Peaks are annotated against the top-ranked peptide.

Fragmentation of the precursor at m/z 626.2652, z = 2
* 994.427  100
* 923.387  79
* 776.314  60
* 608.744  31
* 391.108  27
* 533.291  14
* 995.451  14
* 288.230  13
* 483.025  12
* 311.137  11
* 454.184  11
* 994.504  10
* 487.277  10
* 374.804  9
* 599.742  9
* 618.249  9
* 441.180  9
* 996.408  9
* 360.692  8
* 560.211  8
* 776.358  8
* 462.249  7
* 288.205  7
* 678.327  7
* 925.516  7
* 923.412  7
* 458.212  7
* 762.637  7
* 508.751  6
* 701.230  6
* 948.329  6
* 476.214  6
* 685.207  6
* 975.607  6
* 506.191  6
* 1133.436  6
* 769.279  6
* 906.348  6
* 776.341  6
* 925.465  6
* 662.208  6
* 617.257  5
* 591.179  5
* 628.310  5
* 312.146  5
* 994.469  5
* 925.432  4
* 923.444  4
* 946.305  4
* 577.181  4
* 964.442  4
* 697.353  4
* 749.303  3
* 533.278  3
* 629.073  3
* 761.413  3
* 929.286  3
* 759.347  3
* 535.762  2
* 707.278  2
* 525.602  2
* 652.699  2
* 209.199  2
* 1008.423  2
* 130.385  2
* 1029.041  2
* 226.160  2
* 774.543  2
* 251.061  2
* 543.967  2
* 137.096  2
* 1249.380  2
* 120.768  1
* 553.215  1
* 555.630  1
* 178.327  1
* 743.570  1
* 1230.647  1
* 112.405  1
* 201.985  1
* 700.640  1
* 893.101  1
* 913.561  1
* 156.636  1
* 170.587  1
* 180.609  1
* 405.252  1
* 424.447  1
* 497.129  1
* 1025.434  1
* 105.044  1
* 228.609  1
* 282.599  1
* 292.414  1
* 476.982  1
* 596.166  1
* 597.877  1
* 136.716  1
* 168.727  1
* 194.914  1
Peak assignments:
288.205  y2
533.291  y4
776.314  y5
923.387  y6
994.427  y7
476.214  b4
906.348  y6-NH3
311.137  b3-H2O
458.212  b4-H2O
701.230  b5-H2O
946.305  b7-H2O
617.257  parent-H2O(2+)
391.108  int FY(ph)
Plausible peptides: {"EQAFY(ph)NMLR": 0.99}
Calculated mass: 1250.5155 Da
Precursor error: +0.3 ppm
Intensity explained: 46%
Protein match: Rho family-interacting cell polarization regulator 1 (RIPOR1, Q6ZS17)
Position in protein: 360-368
Observed mass: 1250.516 Da
Residues whose order the peaks leave open: E1-Q2, N6-M7, L8-R9

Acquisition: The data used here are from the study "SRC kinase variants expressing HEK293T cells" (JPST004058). The sample is from Homo sapiens. Sample conditions: strain: HEK293T; material: cell lysate; extract: TiO2 phosphopeptide enrichment. Digestion of the proteins employed trypsin.